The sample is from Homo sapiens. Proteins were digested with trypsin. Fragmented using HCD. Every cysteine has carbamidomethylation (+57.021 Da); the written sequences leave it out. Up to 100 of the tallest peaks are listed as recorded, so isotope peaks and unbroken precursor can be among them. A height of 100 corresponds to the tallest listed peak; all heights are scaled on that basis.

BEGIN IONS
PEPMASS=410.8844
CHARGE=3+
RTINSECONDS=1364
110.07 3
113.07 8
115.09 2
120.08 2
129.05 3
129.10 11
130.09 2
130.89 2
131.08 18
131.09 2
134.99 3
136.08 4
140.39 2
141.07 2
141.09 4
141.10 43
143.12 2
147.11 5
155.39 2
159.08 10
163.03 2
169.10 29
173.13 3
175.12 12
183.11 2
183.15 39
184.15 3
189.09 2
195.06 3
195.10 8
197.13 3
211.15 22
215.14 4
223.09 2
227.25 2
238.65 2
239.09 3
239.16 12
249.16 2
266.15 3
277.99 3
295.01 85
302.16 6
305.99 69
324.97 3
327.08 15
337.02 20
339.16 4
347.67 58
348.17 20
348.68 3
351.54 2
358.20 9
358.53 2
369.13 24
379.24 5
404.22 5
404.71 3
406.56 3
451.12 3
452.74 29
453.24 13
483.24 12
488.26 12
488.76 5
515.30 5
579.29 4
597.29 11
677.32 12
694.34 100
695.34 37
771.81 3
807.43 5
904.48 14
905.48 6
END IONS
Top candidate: GTPAPLPNGNHR, 0.99
Elemental formula: C52H83N19O16
Calculated mass: 1229.6265 Da
Share of listed intensity explained: 45%
Protein: Zinc finger protein ZFPM1 (ZFPM1, Q8IX07)
Location: 963-974
Observed mass: 1229.631 Da
Order not shown by the fragments: G1-T2, G9-H11
Labelled peaks: y6 at 694.34; y6++ at 347.67; y6 isotope at 695.34; y8++ at 452.74; y6++ isotope at 348.17; a2 at 131.08; y8 at 904.48; y8++ isotope at 453.24; y4 at 483.24; y1 at 175.12; y6-NH3 at 677.32; y9++ at 488.26; y5 at 597.29; b2 at 159.08; y10+++ at 358.20; y8 isotope at 905.48; int PAPL at 379.24; y9++ isotope at 488.76; y7 at 807.43; y6-NH3++ at 339.16; int PAP at 266.15; y6++ 2nd isotope at 348.68; imm. H at 110.07; y10+++ isotope at 358.53; b2-H2O at 141.07